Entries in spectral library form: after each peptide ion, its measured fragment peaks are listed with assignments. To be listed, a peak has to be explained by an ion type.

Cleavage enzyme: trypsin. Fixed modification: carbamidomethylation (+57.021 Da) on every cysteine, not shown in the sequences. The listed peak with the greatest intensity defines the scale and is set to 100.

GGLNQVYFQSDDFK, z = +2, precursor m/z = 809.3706
147.118[31] "y1"
210.131[32] "b3-H2O"
228.140[52] "b3"
294.188[100] "y2"
318.100[38] "int. SDD"
324.166[39] "b4-H2O"
325.160[61] "b4-NH3"
342.186[62] "b4"
391.196[31] "y3-H2O"
453.214[31] "b5-NH3"
524.230[31] "y4"
593.269[32] "y5-H2O"
611.272[68] "y5"
722.288[55] "y6-NH3"
739.342[45] "y6"
886.385[55] "y7"
1049.468[56] "y8"
1148.506[73] "y9"
Est. probability: 99%

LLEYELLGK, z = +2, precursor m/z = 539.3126
199.186[100] "a2"
204.137[40] "y2"
227.184[37] "b2"
317.220[45] "y3"
404.147[55] "int. EYE-H2O"
406.204[40] "int. LEY"
422.160[40] "int. EYE"
430.302[55] "y4"
559.354[36] "y5"
620.338[8] "a5"
648.318[11] "b5"
722.395[47] "y6"
833.470[7] "y7-H2O"
851.433[44] "y7"
Est. probability: 99%

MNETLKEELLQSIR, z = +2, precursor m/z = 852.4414
129.111[76] "Imm-R"
175.124[67] "y1"
246.099[80] "b2"
375.130[42] "b3"
503.289[50] "y4"
616.369[36] "y5"
729.469[76] "y6"
858.515[67] "y7"
987.550[100] "y8"
1115.653[33] "y9"
1228.719[67] "y10"
Est. probability: 99%

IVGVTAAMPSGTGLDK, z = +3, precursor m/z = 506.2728
130.089[48] "y1-NH3"
147.118[37] "y1"
185.172[55] "a2"
213.167[37] "b2"
244.133[77] "y2-H2O"
258.146[33] "y5-H2O^2+"
262.146[81] "y2"
270.191[25] "b3"
329.189[37] "int. GVTA"
330.168[47] "y7-H2O^2+"
432.240[45] "y4"
541.343[26] "b6"
572.304[33] "y6-H2O"
590.313[68] "y6"
659.335[30] "y7-H2O"
677.350[67] "y7"
774.398[100] "y8"
Est. probability: 99%